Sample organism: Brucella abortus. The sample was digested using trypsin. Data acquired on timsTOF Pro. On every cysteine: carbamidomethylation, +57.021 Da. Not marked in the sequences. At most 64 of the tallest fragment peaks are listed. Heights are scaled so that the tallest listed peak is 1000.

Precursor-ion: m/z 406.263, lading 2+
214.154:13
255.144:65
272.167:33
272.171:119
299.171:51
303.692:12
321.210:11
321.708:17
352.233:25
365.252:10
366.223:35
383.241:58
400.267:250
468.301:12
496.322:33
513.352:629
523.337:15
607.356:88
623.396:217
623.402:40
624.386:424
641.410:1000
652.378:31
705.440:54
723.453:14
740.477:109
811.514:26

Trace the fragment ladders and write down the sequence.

Precursor neutral mass is 810.511 Da (m/z 406.263, charge state 2+).

y series (read from the C-terminus; start 19.018, water plus a proton):
y2 272.171: +253.153 = a gap consistent with P + R
y3 400.267: +128.096 = K
y4 513.352: +113.085 = L/I
y5 641.410: +128.058 = Q
y6 740.477: +99.067 = V
Gap between the last y ion and the whole peptide (MH+): 71.04 = A

Putting the steps together: AVQLK(253.153 Da). This is not a full sequence. L stands for leucine or isoleucine, which have the same mass.

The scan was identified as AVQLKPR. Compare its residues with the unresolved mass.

Gap 253.153 -> PR (253.154)
Total: 810.508 Da calculated, 810.511 Da from the precursor.

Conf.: 99%
Assigned peaks: y2 +PR at 272.17, y3 +K at 400.27, y4 +L at 513.35, y5 +Q at 641.41, y5++ at 321.21, y6 +V at 740.48, b3 +AVQ at 299.17, y2-NH3 at 255.14, y3-NH3 at 383.24, y4-NH3 at 496.32, y5-NH3 at 624.39, y6-NH3 at 723.45, p at 811.51